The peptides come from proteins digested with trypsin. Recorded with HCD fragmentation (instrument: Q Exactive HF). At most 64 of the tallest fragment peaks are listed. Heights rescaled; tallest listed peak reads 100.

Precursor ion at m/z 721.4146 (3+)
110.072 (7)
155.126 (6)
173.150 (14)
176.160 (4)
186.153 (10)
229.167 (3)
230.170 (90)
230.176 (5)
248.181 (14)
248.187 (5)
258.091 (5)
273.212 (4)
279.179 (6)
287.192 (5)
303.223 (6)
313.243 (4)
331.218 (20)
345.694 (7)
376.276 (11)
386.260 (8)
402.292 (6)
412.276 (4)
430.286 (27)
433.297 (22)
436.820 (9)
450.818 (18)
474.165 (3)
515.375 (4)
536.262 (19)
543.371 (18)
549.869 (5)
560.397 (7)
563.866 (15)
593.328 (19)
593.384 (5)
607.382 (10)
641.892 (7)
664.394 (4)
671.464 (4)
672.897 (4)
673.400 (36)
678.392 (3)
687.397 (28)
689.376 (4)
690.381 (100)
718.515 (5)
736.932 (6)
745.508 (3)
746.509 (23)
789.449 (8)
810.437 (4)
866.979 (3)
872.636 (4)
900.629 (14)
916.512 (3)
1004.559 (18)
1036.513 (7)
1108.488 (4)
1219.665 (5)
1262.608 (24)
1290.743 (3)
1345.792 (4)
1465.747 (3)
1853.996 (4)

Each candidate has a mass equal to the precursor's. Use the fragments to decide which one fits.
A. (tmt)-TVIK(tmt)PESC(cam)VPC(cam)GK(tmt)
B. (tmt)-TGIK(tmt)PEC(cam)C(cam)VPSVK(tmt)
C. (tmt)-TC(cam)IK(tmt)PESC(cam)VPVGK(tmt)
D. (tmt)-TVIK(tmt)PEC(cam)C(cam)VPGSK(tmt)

Choose A, (tmt)-TVIK(tmt)PESC(cam)VPC(cam)GK(tmt). Matching the b and y ions to the spectrum gives 20 for A, 3 for B, 4 for C and 12 for D.

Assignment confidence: 0.99
Labelled peaks: {"376.276": "y_1", "433.297": "y_2", "593.328": "y_3", "690.381": "y_4", "345.694": "y_4 2+", "789.449": "y_5", "1036.513": "y_7", "1262.608": "y_9", "810.437": "y_10 2+", "866.979": "y_11 2+", "916.512": "y_12 2+", "331.218": "b_1", "430.286": "b_2", "543.371": "b_3", "900.629": "b_4", "450.818": "b_4 2+", "563.866": "b_6 2+", "607.382": "b_7 2+", "687.397": "b_8 2+", "736.932": "b_9 2+", "412.276": "b_2-H2O", "678.392": "b_8-H2O 2+", "303.223": "a_1", "402.292": "a_2", "515.375": "a_3", "872.636": "a_4", "258.091": "int PC(cam)", "474.165": "int PESC(cam)", "230.170": "intact tag"}